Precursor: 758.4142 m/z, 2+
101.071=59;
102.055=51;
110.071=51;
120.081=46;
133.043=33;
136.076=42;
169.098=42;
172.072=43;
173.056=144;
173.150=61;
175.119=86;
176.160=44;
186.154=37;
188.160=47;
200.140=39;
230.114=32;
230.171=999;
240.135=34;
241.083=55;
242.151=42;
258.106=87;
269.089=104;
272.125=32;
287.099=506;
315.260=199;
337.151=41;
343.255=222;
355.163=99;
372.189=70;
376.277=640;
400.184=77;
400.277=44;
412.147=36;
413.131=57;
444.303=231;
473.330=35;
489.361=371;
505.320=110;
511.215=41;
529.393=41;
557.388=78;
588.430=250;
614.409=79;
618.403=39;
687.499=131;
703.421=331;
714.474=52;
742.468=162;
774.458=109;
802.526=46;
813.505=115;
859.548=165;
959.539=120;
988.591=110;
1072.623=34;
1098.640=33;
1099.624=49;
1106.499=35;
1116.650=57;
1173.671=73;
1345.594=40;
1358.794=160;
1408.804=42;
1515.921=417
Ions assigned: 101.07 is Q immonium; 102.06 is E immonium; 173.06 is b2; 230.17 is tag ion; 269.09 is b3-H2O; 272.13 is int. GDV; 287.10 is b3; 372.19 is a4; 376.28 is y1; 400.18 is b4; 489.36 is y2; 511.22 is b5-NH3; 588.43 is y3; 687.50 is y4; 802.53 is y5; 859.55 is y6; 988.59 is y7; 1098.64 is y8-H2O; 1099.62 is y8-NH3; 1116.65 is y8
Likeliest peptide: DGNIQEGDVVLK(tmt) (0.99)
Calculated mass: 1514.8143 Da
Precursor mass error: -0.3 ppm
Cleavages seen: 10 of 11
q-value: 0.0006
From protein: Tight junction protein 1 (TJP1, Q07157)
Location: 220-231
Protein's organism: Homo sapiens
Observed mass: 1514.814 Da
Order taken from the database: D1-G2

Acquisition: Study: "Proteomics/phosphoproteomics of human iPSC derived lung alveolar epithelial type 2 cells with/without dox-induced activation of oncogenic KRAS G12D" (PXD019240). The analysed material came from Homo sapiens. Sample details: strain: iPSC line with NKX2-1 GFP and SFTPC tdTomato reporters; material: iPSC-derived alveolar epithelial type 2 cells; genotype: doxycycline-inducible KRAS G12D in AAVS1; extract: whole proteome; tmt mix: doxycycline vs vehicle. Protein cleavage by trypsin. The spectra were recorded on Q Exactive HF-X. Where isotope peaks gave a fragment's charge, it was converted to its singly charged m/z.